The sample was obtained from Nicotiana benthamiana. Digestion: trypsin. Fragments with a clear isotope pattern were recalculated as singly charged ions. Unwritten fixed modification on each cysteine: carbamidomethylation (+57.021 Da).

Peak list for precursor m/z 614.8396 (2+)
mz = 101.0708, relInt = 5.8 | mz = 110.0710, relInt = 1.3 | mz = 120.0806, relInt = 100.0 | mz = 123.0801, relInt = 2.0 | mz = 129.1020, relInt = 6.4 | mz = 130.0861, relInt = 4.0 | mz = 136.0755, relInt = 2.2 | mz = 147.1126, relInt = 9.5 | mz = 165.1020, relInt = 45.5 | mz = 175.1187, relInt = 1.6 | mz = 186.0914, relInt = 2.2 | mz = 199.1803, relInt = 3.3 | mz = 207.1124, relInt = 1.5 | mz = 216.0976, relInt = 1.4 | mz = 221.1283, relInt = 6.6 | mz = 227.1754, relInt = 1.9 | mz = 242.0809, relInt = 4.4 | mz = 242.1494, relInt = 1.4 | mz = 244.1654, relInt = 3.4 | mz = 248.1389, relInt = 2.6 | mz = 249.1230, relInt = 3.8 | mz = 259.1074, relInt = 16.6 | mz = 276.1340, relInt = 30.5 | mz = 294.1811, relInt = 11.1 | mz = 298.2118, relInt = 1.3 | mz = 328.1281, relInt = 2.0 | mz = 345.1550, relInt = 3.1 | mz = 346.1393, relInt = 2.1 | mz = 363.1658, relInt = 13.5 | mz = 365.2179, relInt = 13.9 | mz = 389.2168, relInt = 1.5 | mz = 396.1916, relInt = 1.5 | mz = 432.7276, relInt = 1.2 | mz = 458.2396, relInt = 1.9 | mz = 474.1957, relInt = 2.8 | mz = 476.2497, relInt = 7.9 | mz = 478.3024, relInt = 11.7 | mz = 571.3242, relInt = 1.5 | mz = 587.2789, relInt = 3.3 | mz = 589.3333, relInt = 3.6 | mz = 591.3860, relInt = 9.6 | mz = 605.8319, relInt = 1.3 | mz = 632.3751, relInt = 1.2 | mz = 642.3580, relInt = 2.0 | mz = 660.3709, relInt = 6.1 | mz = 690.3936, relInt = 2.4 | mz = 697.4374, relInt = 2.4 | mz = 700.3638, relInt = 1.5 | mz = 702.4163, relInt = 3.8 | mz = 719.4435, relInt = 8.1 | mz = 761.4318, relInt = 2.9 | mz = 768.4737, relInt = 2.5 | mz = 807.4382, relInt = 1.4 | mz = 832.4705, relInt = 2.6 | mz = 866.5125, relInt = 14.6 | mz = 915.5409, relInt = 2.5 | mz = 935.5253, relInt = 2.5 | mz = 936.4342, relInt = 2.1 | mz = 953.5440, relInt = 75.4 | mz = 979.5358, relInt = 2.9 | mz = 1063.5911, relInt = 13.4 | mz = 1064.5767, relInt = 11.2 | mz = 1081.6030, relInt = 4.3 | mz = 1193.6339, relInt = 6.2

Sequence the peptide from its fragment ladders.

For the precursor at m/z 614.8396 in charge state 2+, the neutral mass is 1227.665 Da.

y-ion ladder, read starting at the C-terminus, from H2O plus a proton (19.018):
y1 147.1126: +128.0948 = K
y2 294.1811: +147.0685 = F
y3 365.2179: +71.0368 = A
y4 478.3024: +113.0845 = L/I
y5 591.3860: +113.0836 = L/I
y6 719.4435: +128.0575 = Q
y7 866.5125: +147.0690 = F
y8 953.5440: +87.0315 = S
y9 1081.6030: +128.0590 = Q
MH+ minus the last y ion: 147.07 = F

In the b series, reading runs from the N-terminus and begins at a proton (1.007):
b2 276.1340: +275.1267 = a gap consistent with F + Q, or K + M(+15.99)
b3 363.1658: +87.0318 = S

The peptide that matches is FQSFQLLAFK, with a calculated mass of 1227.665 Da. The masses do not tell L from I, so that choice is not read from the ladders.

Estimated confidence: 0.99
Explained peaks:
y(1)	147.1126
y(2)	294.1811
y(3)	365.2179
y(4)	478.3024
y(5)	591.3860
y(6)	719.4435
y(7)	866.5125
y(8)	953.5440
y(9)	1081.6030
b(2)	276.1340
b(3)	363.1658
y(1)-H2O	129.1020
y(1)-NH3	130.0861
y(6)-NH3	702.4163
y(8)-H2O	935.5253
y(9)-H2O	1063.5911
b(2)-NH3	259.1074
b(3)-H2O	345.1550
b(3)-NH3	346.1393
a(2)	248.1389
prec-H2O(2+)	605.8319
int LL-CO	199.1803
int QS	216.0976
int LL	227.1754
int QL	242.1494
int LLA	298.2118
int FQL	389.2168
int SFQL	476.2497
Imm-Q	101.0708
Imm-F	120.0806